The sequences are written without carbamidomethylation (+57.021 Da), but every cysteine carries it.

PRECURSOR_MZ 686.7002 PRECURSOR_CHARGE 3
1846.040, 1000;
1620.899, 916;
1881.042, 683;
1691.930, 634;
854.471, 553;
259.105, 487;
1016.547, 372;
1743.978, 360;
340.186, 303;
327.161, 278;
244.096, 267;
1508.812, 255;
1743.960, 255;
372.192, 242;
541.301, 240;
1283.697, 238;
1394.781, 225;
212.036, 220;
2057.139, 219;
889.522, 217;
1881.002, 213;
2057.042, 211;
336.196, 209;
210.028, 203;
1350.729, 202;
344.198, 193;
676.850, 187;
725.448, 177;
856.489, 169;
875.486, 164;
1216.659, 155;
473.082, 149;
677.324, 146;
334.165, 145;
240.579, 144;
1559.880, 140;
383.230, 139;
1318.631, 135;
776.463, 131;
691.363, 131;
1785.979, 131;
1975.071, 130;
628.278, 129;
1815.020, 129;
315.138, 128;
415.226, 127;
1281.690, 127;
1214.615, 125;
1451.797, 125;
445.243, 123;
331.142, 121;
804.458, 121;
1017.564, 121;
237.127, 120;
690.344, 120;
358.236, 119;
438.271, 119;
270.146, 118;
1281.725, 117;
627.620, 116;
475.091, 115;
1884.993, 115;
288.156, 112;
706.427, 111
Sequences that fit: {"ENAPSIVFIDEIDAIGKAR": 0.60}
Peak labels: 1559.88 = y14, 1743.96 = y16, 1815.02 = y17, 244.10 = b2

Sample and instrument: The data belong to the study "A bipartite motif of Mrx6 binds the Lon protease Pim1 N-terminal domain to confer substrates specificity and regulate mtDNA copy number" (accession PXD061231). The sample was prepared from Saccharomyces cerevisiae. Conditions of this sample: material: mitochondria. Proteins were cut into peptides with trypsin. The measurements were made on impact II. Multiply charged fragments may be listed at their singly charged m/z, since the data were charge-deconvoluted.